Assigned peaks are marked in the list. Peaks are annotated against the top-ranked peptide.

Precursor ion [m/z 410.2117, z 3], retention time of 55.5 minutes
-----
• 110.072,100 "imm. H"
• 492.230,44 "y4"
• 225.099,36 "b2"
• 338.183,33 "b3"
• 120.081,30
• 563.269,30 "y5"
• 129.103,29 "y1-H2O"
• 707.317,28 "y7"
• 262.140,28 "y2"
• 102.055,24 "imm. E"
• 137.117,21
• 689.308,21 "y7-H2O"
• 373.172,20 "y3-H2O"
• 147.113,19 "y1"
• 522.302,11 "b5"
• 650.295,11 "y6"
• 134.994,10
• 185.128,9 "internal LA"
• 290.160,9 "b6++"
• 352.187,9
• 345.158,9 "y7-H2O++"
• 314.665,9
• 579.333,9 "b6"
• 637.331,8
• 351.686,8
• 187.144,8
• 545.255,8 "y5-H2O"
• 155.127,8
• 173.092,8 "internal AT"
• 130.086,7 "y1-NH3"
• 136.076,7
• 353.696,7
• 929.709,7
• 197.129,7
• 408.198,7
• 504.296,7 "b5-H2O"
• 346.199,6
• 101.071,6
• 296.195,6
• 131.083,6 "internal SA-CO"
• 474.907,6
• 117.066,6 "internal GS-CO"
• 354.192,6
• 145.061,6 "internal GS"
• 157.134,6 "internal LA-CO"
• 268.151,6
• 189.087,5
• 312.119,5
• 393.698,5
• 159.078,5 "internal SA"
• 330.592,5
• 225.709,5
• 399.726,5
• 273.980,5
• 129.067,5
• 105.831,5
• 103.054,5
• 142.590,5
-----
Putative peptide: HSLALGSATEDK
Confidence: 99%
Modifications: none | Formula: C51H85N15O20 | Theoretical neutral mass: 1227.6095 Da | Error: +3.0 ppm | Intensity explained: 69% | Bond coverage: 8 of 11 | Taxon: Homo sapiens | Neutral mass: 1227.613 Da | Order taken from the database: H1-S2, A4-L5, T9-E10

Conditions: Derived from Homo sapiens. The sample: material: cultured cells; method: SILAC triplex (light, medium, heavy), Q Exactive HCD DDA; mixed cell types: embryonic stem cells, embryonic stem cell-derived MSC, bone marrow-derived MSC; extract: chromatin-bound protein fraction; fraction: 3. The digesting enzyme was trypsin. Fragmentation type: HCD.